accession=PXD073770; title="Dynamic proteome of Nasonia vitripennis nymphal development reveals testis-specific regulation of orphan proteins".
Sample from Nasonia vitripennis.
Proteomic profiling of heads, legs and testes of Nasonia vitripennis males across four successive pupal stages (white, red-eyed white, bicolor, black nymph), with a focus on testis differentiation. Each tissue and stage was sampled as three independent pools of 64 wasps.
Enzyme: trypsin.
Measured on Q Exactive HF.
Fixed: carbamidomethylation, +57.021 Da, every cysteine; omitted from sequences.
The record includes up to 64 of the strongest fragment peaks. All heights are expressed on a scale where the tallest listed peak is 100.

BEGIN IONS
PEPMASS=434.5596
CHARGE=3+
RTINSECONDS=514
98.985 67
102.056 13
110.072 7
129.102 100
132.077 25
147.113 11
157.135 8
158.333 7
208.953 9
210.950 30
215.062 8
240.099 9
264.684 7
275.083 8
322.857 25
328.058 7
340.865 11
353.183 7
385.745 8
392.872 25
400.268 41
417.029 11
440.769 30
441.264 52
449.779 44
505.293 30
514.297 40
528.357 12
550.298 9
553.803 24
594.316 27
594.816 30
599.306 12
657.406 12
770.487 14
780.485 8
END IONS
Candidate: NCEQLEKPRK
Estimated probability: 0.99
Mods: only the fixed ones
Chemical formula: C53H92N18O18S
Mass error: +0.9 ppm
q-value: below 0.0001
Protein: Chitin-binding type-2 domain-containing protein (100122740, A0A7M7HDI1)
Precursor neutral mass: 1300.657 Da
Residues the ladder does not order: P8-R9
Marked peaks: y1 (147.113), y3 (400.268), y4 (528.357), y4²⁺ (264.684), y5 (657.406), y6 (770.487), y6²⁺ (385.745), y7²⁺ (449.779), y8²⁺ (514.297), y9²⁺ (594.316), b2 (275.083), y1-H2O (129.102), y7-H2O²⁺ (440.769), y7-NH3²⁺ (441.264), y8-H2O²⁺ (505.293), Imm-E (102.056), y9²⁺ M+1 (594.816)